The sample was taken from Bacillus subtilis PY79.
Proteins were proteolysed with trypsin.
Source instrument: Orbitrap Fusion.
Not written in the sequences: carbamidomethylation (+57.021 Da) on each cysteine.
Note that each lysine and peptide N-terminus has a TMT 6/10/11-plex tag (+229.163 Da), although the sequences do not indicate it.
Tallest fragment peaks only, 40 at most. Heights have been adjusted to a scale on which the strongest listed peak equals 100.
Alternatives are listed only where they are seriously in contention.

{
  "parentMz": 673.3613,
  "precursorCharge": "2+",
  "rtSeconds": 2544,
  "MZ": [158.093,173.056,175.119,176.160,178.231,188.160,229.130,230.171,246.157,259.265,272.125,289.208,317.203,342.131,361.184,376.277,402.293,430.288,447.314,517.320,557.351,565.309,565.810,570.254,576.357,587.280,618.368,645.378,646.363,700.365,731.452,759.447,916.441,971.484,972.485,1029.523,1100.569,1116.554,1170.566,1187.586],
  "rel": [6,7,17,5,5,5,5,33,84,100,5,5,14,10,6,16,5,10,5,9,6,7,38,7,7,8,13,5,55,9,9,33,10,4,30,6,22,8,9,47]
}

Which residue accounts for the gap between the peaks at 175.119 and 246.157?
The difference is 71.038, which corresponds to alanine (A), residue mass 71.037.

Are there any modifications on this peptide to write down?
Yes. Present: deamidation on N8.

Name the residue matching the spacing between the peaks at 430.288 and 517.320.
Between the peaks lies a gap of 87.032, matching serine (S), for which the residue mass is 87.032.

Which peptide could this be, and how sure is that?
SLSELPEN[+0.9840]AR, 99%

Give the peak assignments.
246.157: y2+
646.363: b4+
759.447: b5+
230.171: intact tag
1100.569: b8+
175.119: y1+
317.203: b1+
618.368: a4+
342.131: int PEN[+0.9840]
430.288: b2+
916.441: y8+
731.452: a5+
517.320: b3+
700.365: y6+
587.280: y5+
570.254: y5-NH3+
1029.523: y9+
361.184: y3+
158.093: y1-NH3+
229.130: y2-NH3+
402.293: a2+
289.208: a1+

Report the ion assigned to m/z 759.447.
m/z 759.447, ion b5+, the first 5 residues (SLSEL), charge 1+.